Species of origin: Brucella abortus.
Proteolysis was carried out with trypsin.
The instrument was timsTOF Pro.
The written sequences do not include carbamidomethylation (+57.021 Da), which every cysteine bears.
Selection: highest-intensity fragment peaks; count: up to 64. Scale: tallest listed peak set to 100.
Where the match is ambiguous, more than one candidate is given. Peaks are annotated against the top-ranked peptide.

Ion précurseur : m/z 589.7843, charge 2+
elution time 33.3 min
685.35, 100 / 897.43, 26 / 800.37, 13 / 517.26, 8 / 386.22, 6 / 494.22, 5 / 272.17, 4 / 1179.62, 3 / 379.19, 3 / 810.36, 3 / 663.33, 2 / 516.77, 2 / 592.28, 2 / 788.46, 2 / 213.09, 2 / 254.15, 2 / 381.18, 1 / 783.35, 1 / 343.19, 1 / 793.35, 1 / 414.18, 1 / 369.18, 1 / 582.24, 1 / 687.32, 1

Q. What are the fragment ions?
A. 272.17 (y2+) | 386.22 (y3+) | 517.26 (y4+) | 685.35 (y6+) | 800.37 (y7+) | 897.43 (y8+) | 379.19 (b4+) | 494.22 (b5+) | 793.35 (b8+) | 369.18 (y3-NH3+) | 783.35 (y7-NH3+) | 254.15 (a3+) | 213.09 (int PD) | 381.18 (int PDPA) | 414.18 (int PAMN)

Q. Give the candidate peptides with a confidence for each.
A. (-17.03)-QGLPDPAMNPR
Estimated confidence: 0.99
Other candidates: n/a

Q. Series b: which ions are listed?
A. b4, b5 and b8.

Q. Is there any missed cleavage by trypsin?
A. Missed sites: 0.